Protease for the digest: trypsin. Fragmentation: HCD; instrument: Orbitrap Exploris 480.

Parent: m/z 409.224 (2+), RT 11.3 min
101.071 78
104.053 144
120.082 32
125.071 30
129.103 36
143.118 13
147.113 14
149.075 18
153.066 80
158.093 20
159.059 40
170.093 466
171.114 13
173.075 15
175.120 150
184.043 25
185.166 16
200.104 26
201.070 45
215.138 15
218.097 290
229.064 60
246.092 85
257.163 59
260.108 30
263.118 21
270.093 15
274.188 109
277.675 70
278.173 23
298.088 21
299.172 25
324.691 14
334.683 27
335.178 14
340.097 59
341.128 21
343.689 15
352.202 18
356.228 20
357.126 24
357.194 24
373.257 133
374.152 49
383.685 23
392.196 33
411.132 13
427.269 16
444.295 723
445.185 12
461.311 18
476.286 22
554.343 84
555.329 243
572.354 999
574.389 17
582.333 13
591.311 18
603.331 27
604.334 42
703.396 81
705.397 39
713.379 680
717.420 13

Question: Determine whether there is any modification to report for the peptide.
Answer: No reportable modification.

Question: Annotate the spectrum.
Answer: 101.071: Imm-Q; 104.053: Imm-M; 143.118: int(AV-CO); 158.093: y1-NH3; 171.114: int(AV); 175.120: y1; 200.104: int(QA); 218.097: a2; 229.064: b2-NH3; 246.092: b2; 257.163: y2-NH3; 260.108: int(MQ); 274.188: y2; 299.172: int(QAV); 343.689: y6-NH3 2+; 352.202: y6 2+; 356.228: y3-NH3; 357.126: b3-NH3; 373.257: y3; 374.152: b3; 427.269: y4-NH3; 444.295: y4; 445.185: b4; 555.329: y5-NH3; 572.354: y5; 703.396: y6

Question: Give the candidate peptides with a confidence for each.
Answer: NMQAVVR
Estimated probability: 99%
Other candidates: -

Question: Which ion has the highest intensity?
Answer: m/z 572.354: y5, the last 5 residues (QAVVR), charge 1+.

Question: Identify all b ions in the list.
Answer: b2, b3 and b4.

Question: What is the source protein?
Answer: Endoribonuclease, L-PSP family (DVU_0620, Q72EF8, Nitratidesulfovibrio vulgaris), residues 59 to 65.

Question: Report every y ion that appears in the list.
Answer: y1, y2, y3, y4, y5 and y6.